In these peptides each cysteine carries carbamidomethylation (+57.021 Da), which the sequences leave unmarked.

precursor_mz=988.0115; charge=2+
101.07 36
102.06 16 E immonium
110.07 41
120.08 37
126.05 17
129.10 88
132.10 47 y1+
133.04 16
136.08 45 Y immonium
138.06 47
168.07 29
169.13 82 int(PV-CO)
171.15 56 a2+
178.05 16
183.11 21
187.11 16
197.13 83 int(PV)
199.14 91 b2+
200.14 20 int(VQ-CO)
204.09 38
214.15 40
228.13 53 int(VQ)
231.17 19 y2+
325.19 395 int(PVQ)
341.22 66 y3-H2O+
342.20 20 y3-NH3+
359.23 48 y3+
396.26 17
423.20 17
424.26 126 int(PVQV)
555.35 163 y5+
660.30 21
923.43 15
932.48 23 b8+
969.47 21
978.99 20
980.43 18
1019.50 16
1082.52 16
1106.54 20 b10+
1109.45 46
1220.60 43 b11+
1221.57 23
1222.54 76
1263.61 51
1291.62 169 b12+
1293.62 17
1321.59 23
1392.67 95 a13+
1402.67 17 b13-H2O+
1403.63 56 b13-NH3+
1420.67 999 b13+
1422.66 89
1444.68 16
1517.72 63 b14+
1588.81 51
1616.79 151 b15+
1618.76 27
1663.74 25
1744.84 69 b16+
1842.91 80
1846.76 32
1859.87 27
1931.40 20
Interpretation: VVLGEYDRSSNAEPVQVL
Confidence: 0.99
Modified residues: none | Share of listed intensity explained: 72% | Bonds covered: 10 of 17 | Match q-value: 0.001 | Source protein: Chymopasin (Ctrl, Q9ER05) | Residues: 85-102 | Measured neutral mass: 1974.008 Da | Order not fixed by the main ion series: L3-R8

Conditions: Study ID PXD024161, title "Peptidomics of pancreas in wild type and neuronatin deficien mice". Taxon: Mus musculus. Recorded for this sample: material: pancreas; extract: peptides, guanidine HCl extraction and solid phase extraction, reduced and alkylated. Which protease was used? None; the peptides were measured undigested. Instrument used: Q Exactive.